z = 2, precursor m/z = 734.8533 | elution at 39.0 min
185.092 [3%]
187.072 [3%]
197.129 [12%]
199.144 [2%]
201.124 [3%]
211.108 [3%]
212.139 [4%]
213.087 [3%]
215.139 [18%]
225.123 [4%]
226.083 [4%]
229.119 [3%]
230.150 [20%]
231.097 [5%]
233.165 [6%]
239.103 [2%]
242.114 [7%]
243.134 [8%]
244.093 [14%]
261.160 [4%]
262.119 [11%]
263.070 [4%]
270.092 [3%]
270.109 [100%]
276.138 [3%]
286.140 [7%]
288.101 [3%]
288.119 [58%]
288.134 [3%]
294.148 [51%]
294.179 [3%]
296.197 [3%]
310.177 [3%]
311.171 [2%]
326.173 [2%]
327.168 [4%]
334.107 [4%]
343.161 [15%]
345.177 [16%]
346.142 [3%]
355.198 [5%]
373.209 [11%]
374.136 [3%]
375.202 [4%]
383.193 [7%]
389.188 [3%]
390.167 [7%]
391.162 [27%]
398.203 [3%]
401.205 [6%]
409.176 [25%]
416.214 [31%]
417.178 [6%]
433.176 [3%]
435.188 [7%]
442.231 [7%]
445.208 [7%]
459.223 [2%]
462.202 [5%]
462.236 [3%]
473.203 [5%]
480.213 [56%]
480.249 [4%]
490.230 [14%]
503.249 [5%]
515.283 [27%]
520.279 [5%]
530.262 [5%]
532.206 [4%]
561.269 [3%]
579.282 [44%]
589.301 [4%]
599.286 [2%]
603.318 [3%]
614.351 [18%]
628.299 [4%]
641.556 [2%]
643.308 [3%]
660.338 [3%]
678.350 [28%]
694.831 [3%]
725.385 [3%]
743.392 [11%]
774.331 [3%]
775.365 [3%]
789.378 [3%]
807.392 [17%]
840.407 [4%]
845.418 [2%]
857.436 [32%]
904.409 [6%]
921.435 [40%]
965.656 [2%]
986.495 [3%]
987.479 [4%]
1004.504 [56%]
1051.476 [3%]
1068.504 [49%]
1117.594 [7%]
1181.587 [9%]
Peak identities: 294.148 is y2 +M[Oxidation]K, 409.176 is y3 +D, 480.213 is y4 +A, 579.282 is y5 +V, 678.350 is y6 +V, 807.392 is y7 +E, 921.435 is y8 +N, 1068.504 is y9 +F, 1181.587 is y10 +I, 288.119 is b3 +GTE, 401.205 is b4 +I, 230.150 is y2-CH4SO, 276.138 is y2-H2O, 345.177 is y3-CH4SO, 391.162 is y3-H2O, 416.214 is y4-CH4SO, 462.202 is y4-H2O, 515.283 is y5-CH4SO, 561.269 is y5-H2O, 614.351 is y6-CH4SO, 660.338 is y6-H2O, 743.392 is y7-CH4SO, 789.378 is y7-H2O, 857.436 is y8-CH4SO, 904.409 is y8-NH3, 1004.504 is y9-CH4SO, 1051.476 is y9-NH3, 1117.594 is y10-CH4SO, 270.109 is b3-H2O, 383.193 is b4-H2O, 530.262 is b5-H2O, 774.331 is b7-NH3, 373.209 is a4, 187.072 is internal AD, 199.144 is internal VV, 201.124 is internal EV-CO, 211.108 is internal EV-H2O, 213.087 is internal TE-H2O, 215.139 is internal EI-CO, 225.123 is internal EI-H2O, 226.083 is internal NE-H2O, 229.119 is internal EV, 231.097 is internal TE, 233.165 is internal IF-CO, 243.134 is internal EI, 244.093 is internal NE, 261.160 is internal IF, 262.119 is internal FN, 263.070 is internal DM[Oxidation], 286.140 is internal VAD, 334.107 is internal ADM[Oxidation], 343.161 is internal NEV, 375.202 is internal IFN, 433.176 is internal VADM[Oxidation], 442.231 is internal NEVV, 490.230 is internal FNEV
Putative IDs:
* GTEIFNEVVADM[Oxidation]K 0.98
Modified residues: oxidation on M12 | Formula: C63H101N15O23S | Precursor error: +0.3 ppm | Matched intensity: 85% | Cleavages seen: 9 of 12 | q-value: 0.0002 | Protein's organism: Chlorobaculum tepidum

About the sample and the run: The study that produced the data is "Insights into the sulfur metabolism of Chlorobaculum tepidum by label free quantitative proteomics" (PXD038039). The biological source of the sample is Chlorobaculum tepidum TLS. The sample: material: extracellular sulfur globules; time: 40 hours post incubation. Digestion enzyme: trypsin. Acquired with HCD fragmentation.